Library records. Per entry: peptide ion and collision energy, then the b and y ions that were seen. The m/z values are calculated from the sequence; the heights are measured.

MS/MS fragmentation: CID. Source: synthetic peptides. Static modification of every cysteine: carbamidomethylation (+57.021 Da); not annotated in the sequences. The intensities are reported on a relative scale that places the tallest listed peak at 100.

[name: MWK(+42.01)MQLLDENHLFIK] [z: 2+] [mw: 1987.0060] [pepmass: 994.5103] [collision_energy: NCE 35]
318.127 : 4 <b2>
407.265 : 18 <y3>
488.233 : 74 <b3>
508.264 : 1 <y8++>
520.349 : 9 <y4>
609.288 : 3 <b9++>
619.273 : 11 <b4>
657.408 : 14 <y5>
666.310 : 2 <b10++>
685.377 : 2 <y11++>
734.839 : 2 <b11++>
747.332 : 14 <b5>
750.898 : 4 <y12++>
771.451 : 32 <y6>
791.381 : 11 <b12++>
835.950 : 43 <y13++>
860.416 : 37 <b6>
864.915 : 13 <b13++>
900.494 : 55 <y7>
921.458 : 14 <b14++>
928.990 : 16 <y14++>
973.500 : 30 <b7>
1015.521 : 79 <y8>
1088.527 : 12 <b8>
1128.605 : 100 <y9>
1217.569 : 5 <b9>
1241.689 : 59 <y10>
1331.612 : 2 <b10>
1369.747 : 34 <y11>
1468.671 : 15 <b11>
1500.788 : 61 <y12>
1581.755 : 39 <b12>
1670.893 : 7 <y13>
1728.824 : 13 <b13>
1841.908 : 14 <b14>
//

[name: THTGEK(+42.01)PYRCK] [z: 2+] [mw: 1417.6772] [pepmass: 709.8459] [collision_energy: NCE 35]
239.114 : 52 <b2>
307.143 : 8 <y2>
340.162 : 14 <b3>
397.183 : 2 <b4>
447.237 : 2 <y6++>
463.245 : 9 <y3>
526.226 : 23 <b5>
540.269 : 2 <y8++>
556.778 : 5 <b9++>
590.793 : 72 <y9++>
626.308 : 3 <y4>
636.793 : 52 <b10++>
659.322 : 24 <y10++>
696.331 : 61 <b6>
723.361 : 85 <y5>
893.466 : 44 <y6>
956.447 : 12 <b8>
1022.509 : 8 <y7>
1079.530 : 92 <y8>
1112.548 : 13 <b9>
1180.578 : 100 <y9>
1272.579 : 4 <b10>
//

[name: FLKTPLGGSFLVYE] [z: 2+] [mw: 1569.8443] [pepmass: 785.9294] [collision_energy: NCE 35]
311.124 : 19 <y2>
410.192 : 4 <y3>
490.302 : 8 <b4>
523.276 : 3 <y4>
524.795 : 5 <b10++>
581.337 : 34 <b11++>
630.871 : 100 <b12++>
655.853 : 2 <y12++>
670.345 : 3 <y5>
700.439 : 5 <b6>
712.395 : 63 <y13++>
757.461 : 17 <b7>
814.482 : 2 <b8>
871.420 : 3 <y8>
901.514 : 3 <b9>
1048.583 : 6 <b10>
1081.556 : 6 <y10>
1161.667 : 10 <b11>
1260.735 : 37 <b12>
//

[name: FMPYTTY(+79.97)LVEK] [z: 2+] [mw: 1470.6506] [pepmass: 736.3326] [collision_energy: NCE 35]
279.116 : 1 <b2>
597.278 : 100 <y9++>
832.385 : 2 <y6>
933.433 : 4 <y7>
1096.496 : 1 <y8>
1193.549 : 12 <y9>
//

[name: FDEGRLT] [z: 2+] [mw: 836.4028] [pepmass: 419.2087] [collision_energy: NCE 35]
120.066 : 7 <y1>
233.150 : 2 <y2>
263.103 : 58 <b2>
345.674 : 6 <y6++>
359.680 : 5 <b6++>
389.251 : 2 <y3>
392.145 : 13 <b3>
446.272 : 33 <y4>
575.315 : 100 <y5>
605.268 : 3 <b5>
690.342 : 21 <y6>
718.352 : 12 <b6>
//

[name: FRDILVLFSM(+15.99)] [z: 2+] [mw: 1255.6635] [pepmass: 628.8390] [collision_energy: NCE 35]
253.085 : 26 <y2>
400.154 : 37 <y3>
502.800 : 2 <b8++>
513.238 : 68 <y4>
532.288 : 8 <b4>
546.316 : 4 <b9++>
555.305 : 4 <y9++>
612.306 : 16 <y5>
645.372 : 16 <b5>
725.390 : 5 <y6>
744.440 : 100 <b6>
838.474 : 1 <y7>
857.524 : 66 <b7>
1004.593 : 54 <b8>
1091.625 : 14 <b9>
//

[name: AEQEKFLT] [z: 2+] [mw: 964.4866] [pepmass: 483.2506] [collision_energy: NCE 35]
201.087 : 21 <b2>
233.150 : 9 <y2>
293.645 : 10 <b5++>
329.146 : 13 <b3>
367.179 : 2 <b6++>
380.218 : 8 <y3>
383.211 : 41 <y6++>
423.721 : 51 <b7++>
447.732 : 14 <y7++>
458.188 : 12 <b4>
508.313 : 7 <y4>
586.283 : 14 <b5>
637.356 : 18 <y5>
733.352 : 24 <b6>
765.414 : 32 <y6>
846.436 : 100 <b7>
//

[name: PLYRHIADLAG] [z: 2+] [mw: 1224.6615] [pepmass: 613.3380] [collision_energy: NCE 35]
390.729 : 2 <b6++>
426.738 : 3 <y8++>
446.225 : 1 <y5>
483.761 : 51 <b8++>
508.270 : 2 <y9++>
530.309 : 2 <b4>
540.303 : 51 <b9++>
559.309 : 2 <y6>
564.812 : 5 <y10++>
575.822 : 100 <b10++>
667.367 : 3 <b5>
696.367 : 2 <y7>
780.452 : 8 <b6>
851.489 : 7 <b7>
852.469 : 4 <y8>
966.516 : 6 <b8>
1015.532 : 3 <y9>
1079.600 : 1 <b9>
//

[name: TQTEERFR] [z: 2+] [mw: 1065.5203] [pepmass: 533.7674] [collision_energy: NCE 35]
175.119 : 32 <y1>
230.114 : 59 <b2>
304.169 : 68 <y4++>
322.187 : 55 <y2>
331.161 : 14 <b3>
368.690 : 9 <y5++>
373.177 : 5 <b6++>
419.214 : 41 <y6++>
446.712 : 5 <b7++>
460.204 : 23 <b4>
478.288 : 100 <y3>
483.244 : 23 <y7++>
589.246 : 14 <b5>
607.331 : 68 <y4>
736.374 : 14 <y5>
745.348 : 36 <b6>
837.421 : 41 <y6>
892.416 : 50 <b7>
//

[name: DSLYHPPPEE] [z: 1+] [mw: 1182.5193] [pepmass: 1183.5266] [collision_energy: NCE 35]
374.156 : 6 <y3>
471.209 : 21 <y4>
568.261 : 100 <y5>
616.273 : 12 <b5>
705.320 : 5 <y6>
713.325 : 7 <b6>
810.378 : 1 <b7>
981.468 : 1 <y8>
1036.473 : 7 <b9>
1068.500 : 15 <y9>
//